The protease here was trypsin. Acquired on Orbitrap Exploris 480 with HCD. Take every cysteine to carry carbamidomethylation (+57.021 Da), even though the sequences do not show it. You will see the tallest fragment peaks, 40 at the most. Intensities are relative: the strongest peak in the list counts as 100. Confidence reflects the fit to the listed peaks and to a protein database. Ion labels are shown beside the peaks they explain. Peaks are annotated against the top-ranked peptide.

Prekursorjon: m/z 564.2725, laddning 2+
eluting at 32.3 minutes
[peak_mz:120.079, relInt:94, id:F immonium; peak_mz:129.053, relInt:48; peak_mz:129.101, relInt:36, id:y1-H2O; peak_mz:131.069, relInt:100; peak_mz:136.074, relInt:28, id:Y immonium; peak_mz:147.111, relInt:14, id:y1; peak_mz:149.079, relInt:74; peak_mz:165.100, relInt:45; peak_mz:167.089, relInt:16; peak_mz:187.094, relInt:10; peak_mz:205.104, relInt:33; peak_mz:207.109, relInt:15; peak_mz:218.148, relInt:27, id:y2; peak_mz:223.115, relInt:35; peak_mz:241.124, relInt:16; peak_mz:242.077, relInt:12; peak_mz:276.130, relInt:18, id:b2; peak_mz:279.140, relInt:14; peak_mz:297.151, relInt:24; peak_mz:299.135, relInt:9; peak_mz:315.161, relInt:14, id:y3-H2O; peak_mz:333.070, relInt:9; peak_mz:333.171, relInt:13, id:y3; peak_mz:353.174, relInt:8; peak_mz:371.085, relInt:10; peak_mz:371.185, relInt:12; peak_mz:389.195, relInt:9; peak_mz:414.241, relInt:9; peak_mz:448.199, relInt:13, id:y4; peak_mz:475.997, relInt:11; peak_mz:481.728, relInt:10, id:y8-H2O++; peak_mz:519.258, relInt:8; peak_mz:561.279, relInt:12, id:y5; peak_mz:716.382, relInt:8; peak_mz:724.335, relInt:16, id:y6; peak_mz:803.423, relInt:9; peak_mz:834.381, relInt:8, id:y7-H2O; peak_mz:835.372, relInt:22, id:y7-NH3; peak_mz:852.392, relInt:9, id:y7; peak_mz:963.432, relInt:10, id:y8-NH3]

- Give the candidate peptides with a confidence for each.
  * FQQYLDDAK: 0.99

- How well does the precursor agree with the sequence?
  The theoretical m/z is 564.2720, which gives an error of +0.8 ppm.